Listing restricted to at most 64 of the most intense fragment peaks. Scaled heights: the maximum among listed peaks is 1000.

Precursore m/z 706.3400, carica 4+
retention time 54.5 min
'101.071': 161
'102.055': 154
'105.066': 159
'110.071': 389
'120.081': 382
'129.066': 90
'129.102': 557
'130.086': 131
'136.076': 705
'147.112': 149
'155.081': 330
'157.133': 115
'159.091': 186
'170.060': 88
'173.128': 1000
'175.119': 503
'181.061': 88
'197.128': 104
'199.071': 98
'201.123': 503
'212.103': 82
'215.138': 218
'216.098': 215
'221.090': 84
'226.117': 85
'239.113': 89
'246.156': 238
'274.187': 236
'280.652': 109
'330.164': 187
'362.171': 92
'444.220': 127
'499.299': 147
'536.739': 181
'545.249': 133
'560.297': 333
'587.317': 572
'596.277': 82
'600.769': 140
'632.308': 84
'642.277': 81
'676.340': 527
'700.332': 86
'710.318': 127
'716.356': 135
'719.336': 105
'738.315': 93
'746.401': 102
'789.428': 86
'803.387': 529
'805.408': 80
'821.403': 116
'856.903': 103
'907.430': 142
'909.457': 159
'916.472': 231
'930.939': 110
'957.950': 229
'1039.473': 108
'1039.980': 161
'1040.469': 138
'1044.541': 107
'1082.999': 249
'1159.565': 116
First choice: SLEISQSYTTTQRESSDYSVPC[Carbamidomethyl]KR
Conf.: probable, 90%
Modifications: carbamidomethylation on C22
Formula: C117H188N34O45S
Calculated mass: 2821.3189 Da
Bond coverage: 11 of 23
Source protein: Serine-protein kinase ATM (ATM, Q13315)
Organism: Homo sapiens
Neutral mass: 2821.331 Da
What each peak is: 175.119: y1, 560.297: y4, 280.652: y4^2+, 746.401: y6, 909.457: y7, 856.903: y14^2+, 907.430: y15^2+, 957.950: y16^2+, 1039.473: y17^2+, 1082.999: y18^2+, 201.123: b2, 330.164: b3, 173.128: a2, 101.071: imm Q, 102.055: imm E, 136.076: imm Y, 1039.980: y17^2+ isotope

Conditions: Organism(s): Homo sapiens. Recorded for this sample: material: peripheral blood mononuclear cells; treatment: inflammatory stimulation plus dexamethasone; extract: nuclear proteins; method: Q Exactive LC-MS/MS. Digestion protease: trypsin. Fragmentation: HCD.